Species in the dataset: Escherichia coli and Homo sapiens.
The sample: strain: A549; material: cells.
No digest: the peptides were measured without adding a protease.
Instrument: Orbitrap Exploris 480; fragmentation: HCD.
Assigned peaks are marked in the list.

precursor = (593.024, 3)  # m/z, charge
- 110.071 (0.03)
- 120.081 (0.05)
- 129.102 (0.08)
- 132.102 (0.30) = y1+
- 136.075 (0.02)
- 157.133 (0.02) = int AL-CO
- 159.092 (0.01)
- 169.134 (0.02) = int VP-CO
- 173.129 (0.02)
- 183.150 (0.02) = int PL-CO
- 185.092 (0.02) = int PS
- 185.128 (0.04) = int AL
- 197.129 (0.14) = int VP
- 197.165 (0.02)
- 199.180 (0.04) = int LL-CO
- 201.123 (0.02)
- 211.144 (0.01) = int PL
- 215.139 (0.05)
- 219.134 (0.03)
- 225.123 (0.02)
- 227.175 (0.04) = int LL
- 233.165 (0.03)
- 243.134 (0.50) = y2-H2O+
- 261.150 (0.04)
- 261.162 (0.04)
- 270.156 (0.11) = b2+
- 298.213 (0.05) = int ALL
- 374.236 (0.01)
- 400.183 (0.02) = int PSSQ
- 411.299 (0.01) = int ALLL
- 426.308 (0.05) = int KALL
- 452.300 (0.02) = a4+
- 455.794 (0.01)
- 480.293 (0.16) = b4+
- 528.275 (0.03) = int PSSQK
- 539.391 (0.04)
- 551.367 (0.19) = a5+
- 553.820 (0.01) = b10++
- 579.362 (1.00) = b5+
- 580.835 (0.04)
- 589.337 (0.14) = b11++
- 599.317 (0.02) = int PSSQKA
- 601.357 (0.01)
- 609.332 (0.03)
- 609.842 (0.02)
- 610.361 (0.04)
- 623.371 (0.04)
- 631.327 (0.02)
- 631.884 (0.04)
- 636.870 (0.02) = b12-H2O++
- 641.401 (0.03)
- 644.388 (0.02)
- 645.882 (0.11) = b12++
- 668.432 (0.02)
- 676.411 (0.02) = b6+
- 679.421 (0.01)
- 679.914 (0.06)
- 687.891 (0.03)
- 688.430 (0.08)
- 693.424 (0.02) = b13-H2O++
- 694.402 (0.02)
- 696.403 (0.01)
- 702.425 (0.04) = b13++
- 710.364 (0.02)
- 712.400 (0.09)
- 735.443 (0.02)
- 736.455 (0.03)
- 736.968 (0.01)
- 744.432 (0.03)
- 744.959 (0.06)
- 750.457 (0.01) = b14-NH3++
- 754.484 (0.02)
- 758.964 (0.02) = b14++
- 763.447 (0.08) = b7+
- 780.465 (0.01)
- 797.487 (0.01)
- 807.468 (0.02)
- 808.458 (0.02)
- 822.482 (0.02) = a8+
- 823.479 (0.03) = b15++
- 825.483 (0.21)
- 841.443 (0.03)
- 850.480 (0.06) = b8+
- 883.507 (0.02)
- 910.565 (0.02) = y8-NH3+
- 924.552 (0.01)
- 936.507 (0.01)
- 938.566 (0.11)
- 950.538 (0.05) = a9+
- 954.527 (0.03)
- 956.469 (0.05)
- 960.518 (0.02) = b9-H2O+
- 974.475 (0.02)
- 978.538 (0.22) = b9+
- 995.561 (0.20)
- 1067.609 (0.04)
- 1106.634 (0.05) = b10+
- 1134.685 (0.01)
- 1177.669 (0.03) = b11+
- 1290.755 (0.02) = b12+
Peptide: [Acetyl]-ARPLVPSSQKALLLEL (near certain)
Intensity explained: 64%
Cleavages seen: 13 of 15
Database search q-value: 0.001
Protein match: Ubiquitin-conjugating enzyme E2 R1 (CDC34, P49427)
Residues: 2-17
Organism: Homo sapiens